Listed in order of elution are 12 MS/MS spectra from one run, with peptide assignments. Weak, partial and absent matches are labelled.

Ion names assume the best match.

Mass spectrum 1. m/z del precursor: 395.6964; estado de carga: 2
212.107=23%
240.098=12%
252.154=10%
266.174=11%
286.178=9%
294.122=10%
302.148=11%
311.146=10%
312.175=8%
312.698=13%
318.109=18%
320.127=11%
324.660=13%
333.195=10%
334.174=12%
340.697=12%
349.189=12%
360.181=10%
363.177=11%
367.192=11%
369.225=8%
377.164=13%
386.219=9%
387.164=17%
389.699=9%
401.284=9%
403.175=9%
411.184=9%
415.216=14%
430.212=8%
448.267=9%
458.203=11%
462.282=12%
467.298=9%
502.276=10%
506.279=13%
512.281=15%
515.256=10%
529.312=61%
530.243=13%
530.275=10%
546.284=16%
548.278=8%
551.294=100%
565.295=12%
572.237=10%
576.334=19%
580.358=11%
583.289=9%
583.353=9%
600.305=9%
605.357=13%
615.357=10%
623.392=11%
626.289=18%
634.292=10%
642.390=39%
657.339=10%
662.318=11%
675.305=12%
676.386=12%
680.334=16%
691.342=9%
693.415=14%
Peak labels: {"y5": 551.294, "y6": 662.318, "b2": 240.098, "b3": 387.164, "b4": 458.203, "y4-H2O": 386.219, "a2": 212.107}
Candidate: QE[Dehydrated]FAASR
Confidence in the match: likely

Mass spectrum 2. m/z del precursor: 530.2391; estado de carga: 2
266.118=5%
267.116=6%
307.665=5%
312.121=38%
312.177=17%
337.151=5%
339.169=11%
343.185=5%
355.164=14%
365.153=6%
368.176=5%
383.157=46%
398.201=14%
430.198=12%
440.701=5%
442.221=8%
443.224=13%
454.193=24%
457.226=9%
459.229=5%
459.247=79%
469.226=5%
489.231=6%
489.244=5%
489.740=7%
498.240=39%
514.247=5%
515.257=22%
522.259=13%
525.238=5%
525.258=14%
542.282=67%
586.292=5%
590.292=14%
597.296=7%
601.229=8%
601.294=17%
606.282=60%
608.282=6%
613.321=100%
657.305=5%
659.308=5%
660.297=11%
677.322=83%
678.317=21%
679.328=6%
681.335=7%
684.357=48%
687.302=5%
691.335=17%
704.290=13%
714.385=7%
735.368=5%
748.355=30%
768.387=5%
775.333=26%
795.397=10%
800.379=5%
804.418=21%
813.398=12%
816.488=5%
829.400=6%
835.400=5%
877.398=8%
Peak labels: {"y2": 312.177, "y3": 459.247, "y4": 606.282, "y5": 677.322, "y6": 748.355, "y7++": 430.198, "b3": 312.121, "b4": 383.157, "b5": 454.193, "b6": 601.229, "y3-NH3": 442.221, "y4-CH4SO": 542.282, "y5-CH4SO": 613.321, "y5-NH3": 660.297, "y6-CH4SO": 684.357, "y7-CH4SO++": 398.201, "a4": 355.164, "parent-CH4SO++": 498.240}
Candidate: EAE[Dehydrated]AAM[Oxidation]FHR
Confidence in the match: possible
Alternatives: E[Dehydrated]AEAAM[Oxidation]FHR (unlikely)

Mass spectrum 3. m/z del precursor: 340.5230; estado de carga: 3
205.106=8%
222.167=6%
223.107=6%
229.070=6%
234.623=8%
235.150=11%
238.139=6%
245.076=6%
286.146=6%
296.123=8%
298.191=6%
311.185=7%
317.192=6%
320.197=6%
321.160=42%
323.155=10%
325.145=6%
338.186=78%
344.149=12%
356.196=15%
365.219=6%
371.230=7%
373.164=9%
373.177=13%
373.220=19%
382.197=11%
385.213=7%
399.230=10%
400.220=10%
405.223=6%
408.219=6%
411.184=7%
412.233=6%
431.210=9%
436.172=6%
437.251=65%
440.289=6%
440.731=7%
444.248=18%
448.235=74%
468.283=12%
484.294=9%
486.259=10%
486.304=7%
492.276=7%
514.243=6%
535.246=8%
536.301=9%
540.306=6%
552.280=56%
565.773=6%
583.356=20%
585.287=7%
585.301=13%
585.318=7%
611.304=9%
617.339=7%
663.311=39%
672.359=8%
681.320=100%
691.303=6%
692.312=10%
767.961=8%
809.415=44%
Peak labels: {"y2": 338.186, "y3": 437.251, "y4": 552.280, "y5": 681.320, "y6": 809.415, "b4": 468.283, "y2-NH3": 321.160, "y4-NH3": 535.246, "y5-H2O": 663.311, "a4": 440.289, "internal-ED": 245.076, "internal-EDV": 344.149, "internal-IKE": 371.230, "internal-IKED": 486.259}
Candidate: PIKEDVYR
Confidence in the match: confident
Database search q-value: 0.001
Cleavage: one end was not made by the enzyme
Order taken from the database: P1-I2, Y7-R8

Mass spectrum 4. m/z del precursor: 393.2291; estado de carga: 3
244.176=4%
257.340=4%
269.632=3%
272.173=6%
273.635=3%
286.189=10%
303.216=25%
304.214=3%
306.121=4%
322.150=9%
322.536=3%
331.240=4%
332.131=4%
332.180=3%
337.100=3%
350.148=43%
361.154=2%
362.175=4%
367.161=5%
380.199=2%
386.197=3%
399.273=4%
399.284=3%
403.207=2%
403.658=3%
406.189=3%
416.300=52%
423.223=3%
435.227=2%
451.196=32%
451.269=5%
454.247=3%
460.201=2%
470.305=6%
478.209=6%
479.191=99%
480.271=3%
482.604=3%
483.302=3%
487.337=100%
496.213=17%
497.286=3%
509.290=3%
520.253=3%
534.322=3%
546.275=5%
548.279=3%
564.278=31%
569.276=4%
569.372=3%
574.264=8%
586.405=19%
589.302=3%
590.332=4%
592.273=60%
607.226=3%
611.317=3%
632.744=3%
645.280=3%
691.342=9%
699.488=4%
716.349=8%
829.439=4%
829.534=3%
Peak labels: {"y2": 303.216, "y3": 416.300, "y4": 487.337, "y4++": 244.176, "y5": 586.405, "y6": 699.488, "y8++": 483.302, "y8+++": 322.536, "b3": 350.148, "b4": 479.191, "b5": 592.273, "b6": 691.342, "y2-NH3": 286.189, "y3-NH3": 399.273, "y4-NH3": 470.305, "y5-NH3": 569.372, "b5-H2O": 574.264, "a3": 322.150, "a4": 451.196, "a5": 564.278}
Candidate: [Glu->pyro-Glu]-ETHEIVALKR
Confidence in the match: likely

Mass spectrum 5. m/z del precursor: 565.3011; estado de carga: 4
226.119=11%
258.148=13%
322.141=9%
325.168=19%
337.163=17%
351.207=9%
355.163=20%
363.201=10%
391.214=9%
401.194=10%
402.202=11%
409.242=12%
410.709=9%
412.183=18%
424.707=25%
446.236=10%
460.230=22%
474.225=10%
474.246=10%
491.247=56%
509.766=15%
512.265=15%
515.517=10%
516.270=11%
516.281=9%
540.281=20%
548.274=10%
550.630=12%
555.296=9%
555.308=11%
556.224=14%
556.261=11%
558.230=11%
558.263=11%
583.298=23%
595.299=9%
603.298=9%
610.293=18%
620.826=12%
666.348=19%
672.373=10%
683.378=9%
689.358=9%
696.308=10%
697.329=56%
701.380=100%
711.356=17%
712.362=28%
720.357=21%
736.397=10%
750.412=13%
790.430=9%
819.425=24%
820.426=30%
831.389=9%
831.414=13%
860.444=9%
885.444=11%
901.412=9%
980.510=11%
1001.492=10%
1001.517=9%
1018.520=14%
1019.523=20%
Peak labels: {"y4": 491.247, "y6": 701.380, "y11++": 620.826, "b3": 337.163, "b5": 583.298, "b6": 711.356, "b7++": 424.707, "b8++": 460.230, "b9": 1018.520, "b9++": 509.766, "y2-NH3": 258.148, "y4-NH3": 474.225, "y6-H2O": 683.378, "b7-NH3": 831.389, "b9-NH3": 1001.492, "b15-NH3++": 819.425, "internal-PQE": 355.163, "internal-PQEG": 412.183, "internal-PQEGK": 540.281}
Candidate: AQHVFQHAVPQEGKPITN[Deamidated]QK
Confidence in the match: possible
Alternatives: AQHVFQHAVPQEGKPITNQ[Deamidated]K (possible)

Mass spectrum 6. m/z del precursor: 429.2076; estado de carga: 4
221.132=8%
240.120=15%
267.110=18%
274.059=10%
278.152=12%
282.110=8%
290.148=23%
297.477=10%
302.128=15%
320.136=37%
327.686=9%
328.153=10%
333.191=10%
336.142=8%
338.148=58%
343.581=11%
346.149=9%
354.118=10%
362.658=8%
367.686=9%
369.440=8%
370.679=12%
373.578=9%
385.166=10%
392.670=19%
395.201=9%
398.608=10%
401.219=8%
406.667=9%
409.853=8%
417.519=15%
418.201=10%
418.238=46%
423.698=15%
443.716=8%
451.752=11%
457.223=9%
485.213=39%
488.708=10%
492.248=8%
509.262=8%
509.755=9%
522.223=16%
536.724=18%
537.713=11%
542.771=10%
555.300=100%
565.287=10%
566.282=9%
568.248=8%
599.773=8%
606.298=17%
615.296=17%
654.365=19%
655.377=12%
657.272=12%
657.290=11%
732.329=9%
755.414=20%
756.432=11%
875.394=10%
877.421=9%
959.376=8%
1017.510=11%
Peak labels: {"y2": 290.148, "y3": 418.238, "y4": 555.300, "y4++": 278.152, "y5": 654.365, "y5++": 327.686, "y6": 755.414, "y7++": 451.752, "y8": 1017.510, "y8++": 509.262, "y10++": 615.296, "b2": 267.110, "b3": 338.148, "b4": 485.213, "b7++": 406.667, "b8": 959.376, "y3-NH3": 401.219, "y10-H2O++": 606.298, "b3-H2O": 320.136}
Candidate: HEAFET[Dehydrated]DFTVHKDR
Confidence in the match: possible
Alternatives: HEAFE[Dehydrated]TDFTVHKDR (unlikely)

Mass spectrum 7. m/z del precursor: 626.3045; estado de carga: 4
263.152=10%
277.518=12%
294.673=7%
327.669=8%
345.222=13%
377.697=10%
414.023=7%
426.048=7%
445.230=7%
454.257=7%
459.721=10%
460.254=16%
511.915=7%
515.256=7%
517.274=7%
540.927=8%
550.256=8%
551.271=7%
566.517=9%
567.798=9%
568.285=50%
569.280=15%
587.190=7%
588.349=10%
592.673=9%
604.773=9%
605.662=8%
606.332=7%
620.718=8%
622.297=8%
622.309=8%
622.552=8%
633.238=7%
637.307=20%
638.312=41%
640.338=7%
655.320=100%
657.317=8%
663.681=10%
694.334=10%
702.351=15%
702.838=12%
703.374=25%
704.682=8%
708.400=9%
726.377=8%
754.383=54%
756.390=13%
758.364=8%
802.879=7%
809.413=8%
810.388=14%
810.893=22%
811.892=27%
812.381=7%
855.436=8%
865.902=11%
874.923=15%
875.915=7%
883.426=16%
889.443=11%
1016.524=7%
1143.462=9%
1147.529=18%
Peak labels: {"y3": 345.222, "y4": 460.254, "y5": 588.349, "y5++": 294.673, "y6": 703.374, "y7": 889.443, "y7++": 445.230, "y9": 1147.529, "y10++": 638.312, "y11++": 702.351, "y13++": 810.388, "y14++": 874.923, "b5": 568.285, "b6": 655.320, "b7": 754.383, "b7++": 377.697, "b8": 883.426, "b10++": 550.256, "y12-NH3++": 758.364, "y14-H2O++": 865.902, "b6-H2O": 637.307, "a8": 855.436, "y13++ 13C": 810.893}
Candidate: RPQAN[Deamidated]SVESEQKEEWDKDVAR
Confidence in the match: probable
Alternatives: RPQ[Deamidated]ANSVESEQKEEWDKDVAR (unlikely)
Order taken from the database: R1-N5, S9-E10, V19-R21

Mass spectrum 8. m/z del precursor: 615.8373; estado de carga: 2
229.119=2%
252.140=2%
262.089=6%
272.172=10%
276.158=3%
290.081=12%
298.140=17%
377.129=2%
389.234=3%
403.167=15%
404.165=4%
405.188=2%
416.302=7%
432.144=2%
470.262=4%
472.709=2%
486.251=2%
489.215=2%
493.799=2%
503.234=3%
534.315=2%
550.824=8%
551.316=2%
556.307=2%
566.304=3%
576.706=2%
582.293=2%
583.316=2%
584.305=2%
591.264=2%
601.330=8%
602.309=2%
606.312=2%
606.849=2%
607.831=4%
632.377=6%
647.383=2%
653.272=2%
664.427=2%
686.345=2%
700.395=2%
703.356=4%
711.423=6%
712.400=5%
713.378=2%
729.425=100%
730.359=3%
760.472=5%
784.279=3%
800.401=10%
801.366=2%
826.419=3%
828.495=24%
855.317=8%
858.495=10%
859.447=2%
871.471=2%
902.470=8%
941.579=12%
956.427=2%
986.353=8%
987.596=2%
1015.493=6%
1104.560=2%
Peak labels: {"y3": 416.302, "y5": 632.377, "y6": 729.425, "y7": 828.495, "y8": 941.579, "b2": 290.081, "b3": 403.167, "y6-H2O": 711.423, "y6-NH3": 712.400, "a2": 262.089}
Candidate: DC[Propionamide]LVPSEIRK
Confidence in the match: confident
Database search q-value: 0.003
Cleavage: one end was not made by the enzyme
Order taken from the database: D1-C2, S6-E7, I8-K10

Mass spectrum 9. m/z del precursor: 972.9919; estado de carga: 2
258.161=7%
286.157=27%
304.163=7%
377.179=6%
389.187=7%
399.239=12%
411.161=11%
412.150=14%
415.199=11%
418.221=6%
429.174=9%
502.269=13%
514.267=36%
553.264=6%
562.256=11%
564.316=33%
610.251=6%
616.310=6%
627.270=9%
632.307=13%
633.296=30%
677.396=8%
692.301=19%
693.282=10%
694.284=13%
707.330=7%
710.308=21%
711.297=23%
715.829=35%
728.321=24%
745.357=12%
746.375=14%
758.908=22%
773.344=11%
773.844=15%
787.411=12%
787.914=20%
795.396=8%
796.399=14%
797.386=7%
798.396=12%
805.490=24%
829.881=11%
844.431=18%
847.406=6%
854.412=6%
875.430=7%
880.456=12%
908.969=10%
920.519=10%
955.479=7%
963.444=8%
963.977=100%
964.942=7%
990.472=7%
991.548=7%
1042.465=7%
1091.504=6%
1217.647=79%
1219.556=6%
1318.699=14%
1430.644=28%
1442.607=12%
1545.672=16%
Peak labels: {"y2": 304.163, "y4": 564.316, "y5": 677.396, "y6": 805.490, "y7": 920.519, "y8": 991.548, "y10": 1217.647, "y11": 1318.699, "y13++": 758.908, "y14++": 787.411, "y15++": 844.431, "b5": 429.174, "b7": 627.270, "b8": 728.321, "y3-H2O": 399.239, "b5-H2O": 411.161, "b5-NH3": 412.150, "b7-NH3": 610.251, "b8-H2O": 710.308, "b8-NH3": 711.297, "parent-H2O++": 963.977, "y14++ 13C": 787.914}
Candidate: EGANGPTTPEADKIFLER
Confidence in the match: confident
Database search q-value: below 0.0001
Cleavage: one end was not made by the enzyme
Order taken from the database: E1-A3, P6-T7, P9-E10, F15-L16, E17-R18

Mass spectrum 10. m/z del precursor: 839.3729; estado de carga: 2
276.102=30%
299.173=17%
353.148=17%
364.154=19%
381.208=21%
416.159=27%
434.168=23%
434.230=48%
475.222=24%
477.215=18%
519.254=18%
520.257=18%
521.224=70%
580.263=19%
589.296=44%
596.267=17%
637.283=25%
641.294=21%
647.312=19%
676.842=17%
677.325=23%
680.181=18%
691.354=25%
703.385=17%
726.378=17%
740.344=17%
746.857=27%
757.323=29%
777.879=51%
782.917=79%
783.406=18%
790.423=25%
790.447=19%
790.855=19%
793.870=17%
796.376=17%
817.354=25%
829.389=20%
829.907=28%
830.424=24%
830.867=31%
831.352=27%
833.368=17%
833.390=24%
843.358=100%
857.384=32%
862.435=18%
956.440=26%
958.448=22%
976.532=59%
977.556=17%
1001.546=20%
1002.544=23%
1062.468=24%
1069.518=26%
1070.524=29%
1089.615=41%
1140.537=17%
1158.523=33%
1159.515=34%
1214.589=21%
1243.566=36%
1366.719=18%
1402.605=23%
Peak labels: {"y3": 381.208, "y5": 641.294, "y7": 843.358, "y8": 956.440, "y9": 1069.518, "y10": 1243.566, "b2": 276.102, "b4": 434.168, "b4-H2O": 416.159, "b7-NH3": 817.354, "y9 13C": 1070.524}
Candidate: M[Oxidation]QSAC[Propionamide]LLSDMESFK isolated at M+1
Confidence in the match: confident
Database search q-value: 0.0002
Order taken from the database: M1-Q2, S3-A4, S8-D9, M10-E11, S12-K14

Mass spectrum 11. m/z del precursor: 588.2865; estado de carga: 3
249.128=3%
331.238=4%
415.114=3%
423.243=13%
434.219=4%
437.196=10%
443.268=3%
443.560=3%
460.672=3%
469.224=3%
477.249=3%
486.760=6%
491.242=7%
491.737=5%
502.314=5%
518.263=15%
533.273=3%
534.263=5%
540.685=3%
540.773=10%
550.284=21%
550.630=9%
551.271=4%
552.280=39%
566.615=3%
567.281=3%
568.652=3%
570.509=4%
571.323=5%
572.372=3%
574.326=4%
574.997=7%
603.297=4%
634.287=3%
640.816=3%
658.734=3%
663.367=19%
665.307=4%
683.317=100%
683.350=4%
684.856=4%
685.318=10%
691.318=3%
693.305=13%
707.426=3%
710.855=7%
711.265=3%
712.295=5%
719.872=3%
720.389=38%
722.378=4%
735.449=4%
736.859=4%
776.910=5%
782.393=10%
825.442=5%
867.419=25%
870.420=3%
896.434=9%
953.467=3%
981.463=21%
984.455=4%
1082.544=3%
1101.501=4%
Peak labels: none
Candidate: unassigned

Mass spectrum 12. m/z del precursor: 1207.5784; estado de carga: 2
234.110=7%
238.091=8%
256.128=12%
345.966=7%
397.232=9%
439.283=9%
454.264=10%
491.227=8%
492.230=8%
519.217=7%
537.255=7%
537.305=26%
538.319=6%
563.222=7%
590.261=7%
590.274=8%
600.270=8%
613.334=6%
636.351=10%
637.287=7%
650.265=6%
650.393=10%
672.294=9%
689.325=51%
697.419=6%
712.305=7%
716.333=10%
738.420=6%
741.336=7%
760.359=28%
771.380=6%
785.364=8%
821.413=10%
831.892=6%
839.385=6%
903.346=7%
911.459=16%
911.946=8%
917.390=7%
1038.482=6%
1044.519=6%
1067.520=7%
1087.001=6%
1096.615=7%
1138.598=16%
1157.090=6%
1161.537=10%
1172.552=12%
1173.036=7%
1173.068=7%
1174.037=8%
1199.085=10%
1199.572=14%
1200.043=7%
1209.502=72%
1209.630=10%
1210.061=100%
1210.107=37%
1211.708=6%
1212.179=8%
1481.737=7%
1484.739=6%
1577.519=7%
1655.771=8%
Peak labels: {"y4": 537.305, "y5": 650.393, "y7": 911.459, "y9": 1138.598, "b3": 256.128, "b6": 590.261, "b7": 689.325, "b8": 760.359, "b12": 1161.537, "b7-NH3": 672.294, "b9-NH3": 917.390, "parent-NH3++": 1199.085, "internal-PSGNY": 519.217}
Candidate: APSGNYVAC[Propionamide]GGLDNIC[Propionamide]SIYNLK
Confidence in the match: probable
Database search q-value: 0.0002
Cleavage: one end was not made by the enzyme
Order taken from the database: A1-S3, G4-Y6, C9-L12, N14-I15, C16-S17, Y19-K22

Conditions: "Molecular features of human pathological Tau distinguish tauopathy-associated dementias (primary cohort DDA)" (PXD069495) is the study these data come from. The sample was prepared from Homo sapiens. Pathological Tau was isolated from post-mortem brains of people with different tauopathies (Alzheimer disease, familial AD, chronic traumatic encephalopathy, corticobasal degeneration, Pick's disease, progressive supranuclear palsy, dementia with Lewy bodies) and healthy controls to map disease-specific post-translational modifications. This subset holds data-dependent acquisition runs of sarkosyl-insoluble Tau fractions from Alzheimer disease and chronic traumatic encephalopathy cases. Sample details: material: cerebral cortex; clinical group: chronic traumatic encephalopathy; extract: sarkosyl-insoluble fraction. Protein cleavage by trypsin. For these measurements the instrument was timsTOF Pro.